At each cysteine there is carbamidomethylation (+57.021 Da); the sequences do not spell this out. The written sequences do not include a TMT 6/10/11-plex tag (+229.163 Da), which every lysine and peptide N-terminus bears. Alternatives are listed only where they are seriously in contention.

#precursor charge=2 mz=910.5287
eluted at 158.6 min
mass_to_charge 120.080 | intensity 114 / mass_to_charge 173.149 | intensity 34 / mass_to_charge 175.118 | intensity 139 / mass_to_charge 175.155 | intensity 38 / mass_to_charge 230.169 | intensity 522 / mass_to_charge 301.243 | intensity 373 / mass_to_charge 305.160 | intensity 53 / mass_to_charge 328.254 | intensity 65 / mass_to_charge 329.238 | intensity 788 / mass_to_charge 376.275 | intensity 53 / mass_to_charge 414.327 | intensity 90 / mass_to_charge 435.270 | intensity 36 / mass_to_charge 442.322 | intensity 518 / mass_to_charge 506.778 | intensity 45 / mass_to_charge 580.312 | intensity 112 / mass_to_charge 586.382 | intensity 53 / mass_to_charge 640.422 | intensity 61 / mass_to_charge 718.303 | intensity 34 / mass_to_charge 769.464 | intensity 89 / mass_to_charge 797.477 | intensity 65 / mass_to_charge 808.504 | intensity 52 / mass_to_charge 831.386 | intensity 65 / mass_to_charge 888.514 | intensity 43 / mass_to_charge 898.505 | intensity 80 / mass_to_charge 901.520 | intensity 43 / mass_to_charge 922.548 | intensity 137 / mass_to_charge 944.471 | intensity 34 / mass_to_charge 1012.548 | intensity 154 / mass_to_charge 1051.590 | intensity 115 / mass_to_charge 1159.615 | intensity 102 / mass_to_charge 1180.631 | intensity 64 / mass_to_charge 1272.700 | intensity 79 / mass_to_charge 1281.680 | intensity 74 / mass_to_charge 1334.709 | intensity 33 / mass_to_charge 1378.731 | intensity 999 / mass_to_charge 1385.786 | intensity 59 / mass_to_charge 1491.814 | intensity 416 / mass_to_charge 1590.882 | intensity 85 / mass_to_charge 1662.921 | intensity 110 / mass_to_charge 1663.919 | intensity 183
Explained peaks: 175.118 [y1 +R], 435.270 [y3 +LF], 808.504 [y6 +FLL], 922.548 [y7 +N], 1051.590 [y8 +E], 1180.631 [y9 +E], 1281.680 [y10 +T], 1378.731 [y11 +P], 1491.814 [y12 +L], 329.238 [b1 +V], 442.322 [b2 +L], 640.422 [b4 +PT], 769.464 [b5 +E], 898.505 [b6 +E], 1012.548 [b7 +N], 1159.615 [b8 +F], 1272.700 [b9 +L], 1385.786 [b10 +L], 305.160 [y2-17], 301.243 [a1], 414.327 [a2], 901.520 [p-18^2+], 718.303 [int PTEENF], 120.080 [immonium F], 230.169 [whole tag]
Interpretation: VLPTEENFLLLFR, 99%
Chemical formula: C84[13C]4H139N18[15N]O22
Monoisotopic mass: 1819.0447 Da
Precursor mass error: -1.0 ppm
Bond coverage: 11 of 12
Taxon: Felis catus
Neutral mass: 1819.043 Da

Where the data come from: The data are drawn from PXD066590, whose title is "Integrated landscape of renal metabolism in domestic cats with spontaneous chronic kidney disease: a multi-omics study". The sample was prepared from Felis catus. Conditions of this sample: material: kidney cortex. Proteolysis: trypsin. Instrument for these spectra: Orbitrap Fusion Lumos.